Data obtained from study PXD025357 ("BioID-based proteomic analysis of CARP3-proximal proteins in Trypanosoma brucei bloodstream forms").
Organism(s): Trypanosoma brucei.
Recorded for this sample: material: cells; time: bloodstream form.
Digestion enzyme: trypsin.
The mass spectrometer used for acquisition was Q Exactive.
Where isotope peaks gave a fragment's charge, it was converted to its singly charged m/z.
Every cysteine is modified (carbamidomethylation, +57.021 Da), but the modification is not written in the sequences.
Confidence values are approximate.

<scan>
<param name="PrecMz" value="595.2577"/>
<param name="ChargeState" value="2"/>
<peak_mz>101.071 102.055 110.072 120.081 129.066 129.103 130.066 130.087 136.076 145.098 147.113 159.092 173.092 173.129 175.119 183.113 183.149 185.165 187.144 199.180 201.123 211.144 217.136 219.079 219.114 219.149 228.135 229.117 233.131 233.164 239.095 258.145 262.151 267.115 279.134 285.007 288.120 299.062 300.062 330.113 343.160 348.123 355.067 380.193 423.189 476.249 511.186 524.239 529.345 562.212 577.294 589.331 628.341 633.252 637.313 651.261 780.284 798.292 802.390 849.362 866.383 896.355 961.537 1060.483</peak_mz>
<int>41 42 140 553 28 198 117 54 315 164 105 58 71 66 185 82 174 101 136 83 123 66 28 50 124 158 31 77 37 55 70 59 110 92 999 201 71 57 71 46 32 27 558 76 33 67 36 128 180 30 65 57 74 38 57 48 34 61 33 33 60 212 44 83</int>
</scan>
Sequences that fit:
1) TADYEAM[+15.9949]IPY (prob. 99%)
PTMs: oxidation on M7
Chemical formula: C53H76N10O19S
Matched intensity: 27%
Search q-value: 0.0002
Identified fragments:
| m/z | ion |
|---|---|
| 102.055 | immonium E |
| 136.076 | immonium Y |
| 145.098 | a2 |
| 173.092 | b2 |
| 279.134 | y2 |
| 288.120 | b3 |
| 330.113 | internal EAM[+15.9949]-18 |
| 348.123 | internal EAM[+15.9949] |
| 511.186 | internal YEAM[+15.9949] |
| 562.212 | b5-18 |
| 633.252 | b6-18 |
| 651.261 | b6 |
| 780.284 | b7-18 |
| 798.292 | b7 |